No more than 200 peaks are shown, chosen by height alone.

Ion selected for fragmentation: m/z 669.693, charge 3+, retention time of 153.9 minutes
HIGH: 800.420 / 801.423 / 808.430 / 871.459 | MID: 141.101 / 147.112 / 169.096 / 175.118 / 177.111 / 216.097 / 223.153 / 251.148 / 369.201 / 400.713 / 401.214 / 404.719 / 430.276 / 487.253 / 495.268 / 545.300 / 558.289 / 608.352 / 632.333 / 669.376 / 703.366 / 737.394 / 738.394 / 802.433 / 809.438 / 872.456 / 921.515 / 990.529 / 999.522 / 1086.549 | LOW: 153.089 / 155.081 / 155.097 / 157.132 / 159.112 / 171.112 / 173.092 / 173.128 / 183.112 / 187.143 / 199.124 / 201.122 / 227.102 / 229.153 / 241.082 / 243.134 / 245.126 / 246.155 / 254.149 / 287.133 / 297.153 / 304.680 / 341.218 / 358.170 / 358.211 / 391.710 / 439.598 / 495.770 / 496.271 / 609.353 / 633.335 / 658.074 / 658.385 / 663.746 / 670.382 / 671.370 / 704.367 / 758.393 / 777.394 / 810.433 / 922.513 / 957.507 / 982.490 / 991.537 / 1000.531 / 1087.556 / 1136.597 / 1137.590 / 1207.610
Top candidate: HLPFLEALSQAPASDALAR (99%)
Formula: C90H143N25O27 | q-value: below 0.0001 | Protein match: Protein tyrosine phosphatase receptor type N2 (PTPRN2, F6UWH5) | Position in protein: 154-172 | Species: Macaca mulatta
Peaks accounted for: 175.118 is y1, 246.155 is y2, 430.276 is y4, 545.300 is y5, 632.333 is y6, 703.366 is y7, 800.420 is y8, 400.713 is y8++, 871.459 is y9, 999.522 is y10, 1086.549 is y11, 251.148 is b2, 495.268 is b4, 608.352 is b5, 304.680 is b5++, 737.394 is b6, 369.201 is b6++, 808.430 is b7, 404.719 is b7++, 921.515 is b8, 1136.597 is b10, 391.710 is y8-H2O++, 982.490 is y10-NH3, 990.529 is b9-H2O, 223.153 is a2, 141.101 is AP-CO internal, 169.096 is AP internal, 173.128 is LS-CO internal, 183.112 is LS-H2O internal, 201.122 is LS internal, 216.097 is SQ internal, 243.134 is LE internal, 245.126 is PF internal, 287.133 is SQA internal, 297.153 is QAP internal, 358.211 is LPF internal, 487.253 is PFLE internal, 558.289 is PFLEA internal, 671.370 is PFLEAL internal, 401.214 is y8++ 13C, 496.271 is b4 13C, 609.353 is b5 13C, 633.335 is y6 13C, 704.367 is y7 13C, 738.394 is b6 13C, 801.423 is y8 13C, 802.433 is y8 13C2, 809.438 is b7 13C, 872.456 is y9 13C, 922.513 is b8 13C, 991.537 is b9-H2O 13C, 1000.531 is y10 13C, 1087.556 is y11 13C

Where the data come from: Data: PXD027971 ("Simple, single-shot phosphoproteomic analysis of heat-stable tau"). Species listed for the study: Macaca mulatta and Rattus norvegicus. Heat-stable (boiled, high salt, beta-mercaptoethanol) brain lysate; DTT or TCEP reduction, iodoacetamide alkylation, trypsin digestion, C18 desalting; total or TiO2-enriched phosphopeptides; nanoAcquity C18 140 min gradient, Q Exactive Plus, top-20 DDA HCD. Conditions of this sample: material: dorsolateral prefrontal cortex; time: 15.5 years of age; age group: young; extract: heat-stable fraction, total lysate (unenriched). The peptides result from digestion with trypsin.